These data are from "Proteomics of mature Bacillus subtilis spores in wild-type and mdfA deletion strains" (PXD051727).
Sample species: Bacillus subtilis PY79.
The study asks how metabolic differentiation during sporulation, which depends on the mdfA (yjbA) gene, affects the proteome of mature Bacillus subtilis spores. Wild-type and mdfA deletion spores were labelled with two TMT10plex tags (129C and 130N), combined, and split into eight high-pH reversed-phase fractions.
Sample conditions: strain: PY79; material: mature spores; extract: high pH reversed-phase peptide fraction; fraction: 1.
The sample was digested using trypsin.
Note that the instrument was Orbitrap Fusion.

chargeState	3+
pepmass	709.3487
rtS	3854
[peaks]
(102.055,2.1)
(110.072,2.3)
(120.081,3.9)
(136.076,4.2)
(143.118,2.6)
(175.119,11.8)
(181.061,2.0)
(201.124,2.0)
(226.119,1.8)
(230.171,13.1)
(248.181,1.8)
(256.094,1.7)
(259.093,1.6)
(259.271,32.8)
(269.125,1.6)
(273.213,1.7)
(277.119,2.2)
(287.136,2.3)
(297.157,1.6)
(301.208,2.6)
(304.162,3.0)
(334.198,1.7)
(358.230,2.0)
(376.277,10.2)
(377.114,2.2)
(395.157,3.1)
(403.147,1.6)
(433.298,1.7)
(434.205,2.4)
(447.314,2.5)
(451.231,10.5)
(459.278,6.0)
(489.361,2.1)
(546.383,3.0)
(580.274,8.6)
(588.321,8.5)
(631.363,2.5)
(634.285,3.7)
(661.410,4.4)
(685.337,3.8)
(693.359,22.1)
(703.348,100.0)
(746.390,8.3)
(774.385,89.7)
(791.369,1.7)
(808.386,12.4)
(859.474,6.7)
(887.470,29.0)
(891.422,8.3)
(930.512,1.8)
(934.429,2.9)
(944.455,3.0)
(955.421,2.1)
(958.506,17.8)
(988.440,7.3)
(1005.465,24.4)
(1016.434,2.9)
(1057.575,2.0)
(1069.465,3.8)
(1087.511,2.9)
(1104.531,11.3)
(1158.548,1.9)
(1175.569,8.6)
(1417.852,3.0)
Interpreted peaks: b5 at 703.348; b6 at 774.385; b7 at 887.470; y8-CH4SO at 1005.465; y5 at 693.359; b8 at 958.506; tag ion at 230.171; y6 at 808.386; y1 at 175.119; y9-CH4SO at 1104.531; y3 at 451.231; y10-CH4SO at 1175.569; y4 at 580.274; b4 at 588.321; a6 at 746.390; y7-CH4SO at 891.422; a7 at 859.474; b3 at 459.278; F immonium at 120.081; b5-H2O at 685.337; y8 at 1069.465; y2 at 304.162; b1 at 301.208; y3-NH3 at 434.205; y2-NH3 at 287.136; internal EF at 277.119; internal NM(+15.99)D at 377.114; E immonium at 102.055; y7 at 955.421; b9 at 1057.575; b2 at 358.230; y3²⁺ at 226.119; a8 at 930.512; a1 at 273.213; internal GTED at 403.147
Call: (+229.16)-AGTEDALAVNM(+15.99)DLEFER (confidence 0.99)
PTMs: a TMT 6/10/11-plex tag on the N-terminus and oxidation on M11 | Precursor mass error: +2.0 ppm | Bond coverage: 16 of 16 | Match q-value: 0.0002 | Order not shown by the fragments: none